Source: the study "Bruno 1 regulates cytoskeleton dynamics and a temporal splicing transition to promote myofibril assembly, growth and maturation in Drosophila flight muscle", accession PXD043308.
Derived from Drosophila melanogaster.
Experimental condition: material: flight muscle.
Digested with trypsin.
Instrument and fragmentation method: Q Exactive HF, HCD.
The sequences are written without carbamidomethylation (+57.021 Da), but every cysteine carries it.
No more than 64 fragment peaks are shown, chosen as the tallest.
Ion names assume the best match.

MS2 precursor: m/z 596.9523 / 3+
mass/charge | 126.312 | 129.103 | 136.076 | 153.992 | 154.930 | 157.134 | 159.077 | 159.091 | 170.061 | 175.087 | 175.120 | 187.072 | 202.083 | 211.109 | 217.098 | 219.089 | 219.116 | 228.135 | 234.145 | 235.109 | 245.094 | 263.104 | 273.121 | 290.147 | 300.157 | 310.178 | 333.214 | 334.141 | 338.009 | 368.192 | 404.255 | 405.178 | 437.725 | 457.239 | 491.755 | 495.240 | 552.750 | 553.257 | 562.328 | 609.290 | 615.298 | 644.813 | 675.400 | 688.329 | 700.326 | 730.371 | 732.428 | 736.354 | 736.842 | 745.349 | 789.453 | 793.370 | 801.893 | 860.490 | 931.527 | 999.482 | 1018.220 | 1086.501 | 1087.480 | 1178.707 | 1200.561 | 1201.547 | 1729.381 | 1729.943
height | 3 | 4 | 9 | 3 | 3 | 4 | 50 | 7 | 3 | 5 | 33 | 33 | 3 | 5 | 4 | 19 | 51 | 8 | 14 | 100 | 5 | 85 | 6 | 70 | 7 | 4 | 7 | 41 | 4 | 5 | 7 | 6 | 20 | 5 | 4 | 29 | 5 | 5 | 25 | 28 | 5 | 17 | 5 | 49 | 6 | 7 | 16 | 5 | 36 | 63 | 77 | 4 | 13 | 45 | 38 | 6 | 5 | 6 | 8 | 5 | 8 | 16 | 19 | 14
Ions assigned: 159.077 = a2; 175.120 = y1; 187.072 = b2; 202.083 = internal-NS; 228.135 = internal-LN; 273.121 = y2-NH3; 290.147 = y2; 300.157 = b3; 405.178 = y3; 437.725 = y7++; 495.240 = y8++; 552.750 = y9++; 553.257 = y9++ 13C; 609.290 = y10++; 644.813 = y11++; 688.329 = y12++; 736.842 = y13-NH3++; 745.349 = y13++; 801.893 = y14++; 1087.480 = y9-NH3; 1200.561 = y10-NH3
Hits:
  DALNSALDDELARDDR (99%)
PTMs: none; Formula: C71H117N23O31; Theoretical neutral mass: 1787.8286 Da; From protein: Pyruvate dehydrogenase E1 component subunit beta, mitochondrial (Pdhb, Q7K5K3); Position in protein: 33-48; Taxon: Drosophila melanogaster; Neutral mass: 1787.835 Da; Residues the ladder does not order: D1-A2, E10-R13
Likely co-fragmented peptide: DFAAGGISAAVSK [z=2] - 234.145 = y2; 263.104 = b2; 333.214 = y3; 334.141 = b3; 404.255 = y4; 732.428 = y8; 789.453 = y9; 860.490 = y10; 931.527 = y11